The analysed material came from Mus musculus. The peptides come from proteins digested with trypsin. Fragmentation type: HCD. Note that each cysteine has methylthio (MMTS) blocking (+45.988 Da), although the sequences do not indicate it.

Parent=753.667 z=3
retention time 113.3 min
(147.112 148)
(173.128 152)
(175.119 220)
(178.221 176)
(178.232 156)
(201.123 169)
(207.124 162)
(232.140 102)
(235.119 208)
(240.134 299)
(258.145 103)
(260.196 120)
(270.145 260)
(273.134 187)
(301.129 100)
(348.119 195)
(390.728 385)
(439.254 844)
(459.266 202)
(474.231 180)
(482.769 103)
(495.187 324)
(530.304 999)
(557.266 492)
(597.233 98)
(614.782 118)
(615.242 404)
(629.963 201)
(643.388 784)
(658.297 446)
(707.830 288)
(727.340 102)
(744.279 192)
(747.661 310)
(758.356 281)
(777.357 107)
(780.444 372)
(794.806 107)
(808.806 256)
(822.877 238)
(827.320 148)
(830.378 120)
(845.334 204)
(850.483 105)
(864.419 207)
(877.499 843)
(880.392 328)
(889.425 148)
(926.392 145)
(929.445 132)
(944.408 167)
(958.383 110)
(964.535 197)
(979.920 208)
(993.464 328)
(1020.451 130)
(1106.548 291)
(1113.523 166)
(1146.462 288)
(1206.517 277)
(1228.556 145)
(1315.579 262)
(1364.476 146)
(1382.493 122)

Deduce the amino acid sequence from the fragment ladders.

The precursor m/z of 753.667 at charge 3+ translates to a neutral mass of 2257.979 Da.

Take water plus a proton (19.018) as the start and read the y series from the C-terminus:
y1 175.119: +156.101 = R
y2 232.140: +57.021 = G
y4 459.266: +227.126 = a gap (could be A + R, or L/I + N, or Q + V, in either order)
y5 530.304: +71.038 = A
y6 643.388: +113.084 = L/I
y7 780.444: +137.056 = H
y8 877.499: +97.055 = P
y9 964.535: +87.036 = S
y10 1113.523: +148.988 = C(+45.99)
y11 1228.556: +115.033 = D
y12 1315.579: +87.023 = S
Subtract the last y ion from the whole peptide (MH+): 943.41 = a gap, left open

b series, read from the N-terminus, beginning at a proton (1.007):
b 615.242: +614.235 = a gap, left open
b 744.279: +129.037 = E
b 845.334: +101.055 = T
b 944.408: +99.074 = V
b 1146.462: +202.054 = a gap (could be D + S, in either order)
b 1382.493: +236.031 = a gap (could be C(+45.99) + S, in either order)

The steps fix [614.235]ETVSDCSPHLA[227.126]GR, where a mass stands for residues that they leave open. L = Leu or Ile.

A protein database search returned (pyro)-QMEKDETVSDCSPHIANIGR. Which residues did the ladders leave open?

614.235 Da is (pyro)-QMEKD, whose residues add up to 614.237.
227.126 Da is NI, whose residues add up to 227.127.
Its calculated mass is 2257.977 Da, and the precursor gives 2257.979.

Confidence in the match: confident, 99%
Explained peaks: [(173.13, "int TV-CO"), (175.12, "y1"), (201.12, "int TV"), (207.12, "int PH-CO"), (232.14, "y2"), (235.12, "int PH"), (240.13, "int EK-H2O"), (258.15, "int EK"), (390.73, "y7++"), (439.25, "y8++"), (459.27, "y4"), (482.77, "y9++"), (530.30, "y5"), (557.27, "y10++"), (597.23, "b5-H2O"), (614.78, "y11++"), (615.24, "b5"), (629.96, "y17+++"), (643.39, "y6"), (658.30, "y12++"), (707.83, "y13++"), (744.28, "b6"), (747.66, "precursor-H2O+++"), (758.36, "y14++"), (780.44, "y7"), (808.81, "b14++"), (822.88, "y15++"), (827.32, "b7-H2O"), (845.33, "b7"), (877.50, "y8"), (880.39, "y16++"), (926.39, "b8-H2O"), (944.41, "b8"), (964.54, "y9"), (1113.52, "y10"), (1146.46, "b10"), (1228.56, "y11"), (1315.58, "y12"), (1364.48, "b12-H2O"), (1382.49, "b12")]